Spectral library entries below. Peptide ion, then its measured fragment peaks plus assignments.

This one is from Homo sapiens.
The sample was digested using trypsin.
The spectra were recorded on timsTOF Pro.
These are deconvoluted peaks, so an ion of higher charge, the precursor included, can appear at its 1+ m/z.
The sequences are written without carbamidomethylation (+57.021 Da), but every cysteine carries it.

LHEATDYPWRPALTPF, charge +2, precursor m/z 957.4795
251.145 2
252.149 3
320.132 3
366.145 1
380.194 6 b3
389.148 2
433.162 2
451.228 3 b4
507.219 1
552.287 3 b5
562.101 2
566.215 2
580.743 2
599.305 2
628.344 2
635.300 2 b10++
645.361 2 y6
649.290 2 b6-H2O
656.364 1
664.237 2
667.305 9 b6
683.825 2 b11++
689.334 2
705.352 2
735.860 2
769.879 2
774.420 1
780.375 3
799.898 2
802.377 1 a7
817.419 3 b14-H2O++
827.405 5
830.373 6 b7
832.377 3
833.416 2
857.451 3
866.435 2 b15-NH3++
867.861 2
883.959 2
895.204 2
908.943 2
912.397 2
913.368 2
932.956 2
938.481 3
959.943 2
987.452 2
1006.458 2
1029.579 1
1076.495 2
1084.601 11 y9
1113.498 3 b9
1247.673 4 y10
1266.298 2
1439.689 2
1471.766 2
1551.791 3
1608.806 2
1651.823 11 b14
1802.892 3
1810.843 2
1896.974 7
1913.958 100 precursor
1955.906 2
Confidence: confident, 99%

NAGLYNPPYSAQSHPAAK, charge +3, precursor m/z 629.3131
243.105 6 b3
278.108 3
305.673 1 y6++
311.169 2
328.193 1
356.191 2 b4
381.147 1
386.239 7 y4
415.199 2
421.209 1
445.210 1 internal PPYS
448.208 2
472.223 2
475.235 1
491.255 1
512.733 1
529.244 2
546.282 3
547.594 1
579.794 2
587.295 2
588.277 4
592.292 2
599.251 3
610.329 3 y6
616.278 2 b6-NH3
644.301 1 internal PPYSAQ
679.322 2
688.806 3
689.337 2
698.305 1
721.375 2 y7-NH3
738.388 3 y7
744.353 2
771.343 2
809.432 7 y8
842.413 2 y16-NH3++
847.411 1
868.400 5
896.460 2 y9
897.460 5
975.899 1
1036.487 6
1059.513 2 y10
1108.531 5
1139.565 2 y11-NH3
1156.578 12 y11
1157.597 3
1235.619 4 y12-H2O
1241.616 2
1253.626 100 y12
1253.646 1
1254.650 4
1264.584 2
1334.616 3
1350.649 5 y13-NH3
1367.675 5 y13
1512.710 2 y14-H2O
1530.741 4 y14
1632.736 3
1684.844 4
1702.863 4
1806.818 3
1871.826 6
Confidence: confident, 99%